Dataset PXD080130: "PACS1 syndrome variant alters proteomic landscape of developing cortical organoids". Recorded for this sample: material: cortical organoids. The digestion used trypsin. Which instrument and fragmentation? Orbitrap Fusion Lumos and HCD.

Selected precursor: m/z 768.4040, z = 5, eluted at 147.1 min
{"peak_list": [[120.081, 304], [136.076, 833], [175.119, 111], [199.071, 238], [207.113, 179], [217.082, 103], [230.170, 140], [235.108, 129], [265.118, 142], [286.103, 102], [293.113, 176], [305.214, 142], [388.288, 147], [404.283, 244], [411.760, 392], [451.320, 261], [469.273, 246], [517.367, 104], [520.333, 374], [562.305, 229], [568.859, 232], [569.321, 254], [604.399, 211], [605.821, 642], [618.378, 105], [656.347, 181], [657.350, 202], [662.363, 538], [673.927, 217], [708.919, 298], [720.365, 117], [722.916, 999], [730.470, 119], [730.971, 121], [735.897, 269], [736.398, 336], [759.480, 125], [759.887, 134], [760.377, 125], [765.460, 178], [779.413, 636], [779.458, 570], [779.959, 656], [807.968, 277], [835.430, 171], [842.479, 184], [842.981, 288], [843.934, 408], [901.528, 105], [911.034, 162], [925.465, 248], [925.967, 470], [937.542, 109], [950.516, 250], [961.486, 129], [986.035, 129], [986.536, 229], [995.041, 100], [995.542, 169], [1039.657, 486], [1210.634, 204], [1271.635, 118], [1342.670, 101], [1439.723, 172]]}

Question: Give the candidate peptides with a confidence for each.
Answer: [TMTpro]-VLSPLRS[Phospho]PPLIGSESAYESFLSADDK[TMTpro]ASGR, probability 90% or [TMTpro]-VLS[Phospho]PLRSPPLIGSESAYESFLSADDK[TMTpro]ASGR, probability 5%

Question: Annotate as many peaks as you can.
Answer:
722.916	b10++
136.076	imm Y
779.959	b11++ iso1
605.821	y9++
779.413	y12++
779.458	b11++
662.363	y10++
1039.657	b7-H3PO4
925.967	y14++ iso1
843.934	y13++
411.760	y5++
520.333	b7-H3PO4++
736.398	y11++ iso1
120.081	imm F
842.981	b13-H2O++ iso1
807.968	b12++
735.897	y11++
569.321	b7++
950.516	b15-H2O++
925.465	y14++
469.273	y6++
404.283	b1
199.071	internal SE-H2O
568.859	b8-H3PO4++
562.305	y8++
986.536	b16-NH3++
673.927	b10-H3PO4++
604.399	b3
1210.634	y9
842.479	b13-H2O++
207.113	internal AY-CO
293.113	internal YE
995.542	b16++ iso1
265.118	internal YE-CO
305.214	whole tag
235.108	internal AY
986.035	b16-H2O++
730.971	b11-H3PO4++ iso1
730.470	b11-H3PO4++
175.119	y1
937.542	y6
517.367	b2
217.082	internal SE
1342.670	y23-NH3++
995.041	b16++